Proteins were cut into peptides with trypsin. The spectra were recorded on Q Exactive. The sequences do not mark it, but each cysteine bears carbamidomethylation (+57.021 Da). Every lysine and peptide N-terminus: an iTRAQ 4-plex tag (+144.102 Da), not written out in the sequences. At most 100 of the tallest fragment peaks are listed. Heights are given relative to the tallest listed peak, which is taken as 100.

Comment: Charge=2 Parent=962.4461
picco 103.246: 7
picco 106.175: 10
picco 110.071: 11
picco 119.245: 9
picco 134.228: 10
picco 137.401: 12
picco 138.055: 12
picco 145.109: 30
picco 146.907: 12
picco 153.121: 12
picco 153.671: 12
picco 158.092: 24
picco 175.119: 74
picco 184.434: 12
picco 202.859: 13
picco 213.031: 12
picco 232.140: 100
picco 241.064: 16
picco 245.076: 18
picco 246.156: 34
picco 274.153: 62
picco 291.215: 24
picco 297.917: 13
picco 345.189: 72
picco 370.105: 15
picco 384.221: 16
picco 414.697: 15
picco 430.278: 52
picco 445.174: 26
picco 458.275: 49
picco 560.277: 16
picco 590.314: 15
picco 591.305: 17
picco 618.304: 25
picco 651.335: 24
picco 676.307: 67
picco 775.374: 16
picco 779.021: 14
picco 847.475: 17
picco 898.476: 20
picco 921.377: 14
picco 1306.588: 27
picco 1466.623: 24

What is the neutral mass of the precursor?
That works out to 1922.878 Da: (m/z − 1.00728) × 2.

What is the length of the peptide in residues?
16 amino acid residues.

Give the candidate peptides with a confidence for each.
EALCGCSLNVPTMDGR (almost certain, 99%)

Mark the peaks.
y1	175.119
y2	232.140
y6	676.307
y7	775.374
y12	1306.588
y13	1466.623
b1	274.153
b2	345.189
b3	458.275
b4	618.304
y1-NH3	158.092
a1	246.156
a3	430.278
internal PTMD	445.174
cleaved tag	145.109

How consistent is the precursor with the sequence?
m/z calculated: 962.4458. Resulting error: +0.3 ppm.

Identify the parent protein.
DnaJ homolog subfamily B member 4 (Dnajb4, Q9D832), residues 260 to 275.

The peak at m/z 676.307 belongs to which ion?
m/z 676.307 is due to y6, that is, the last 6 residues (PTMDGR), charge 1+.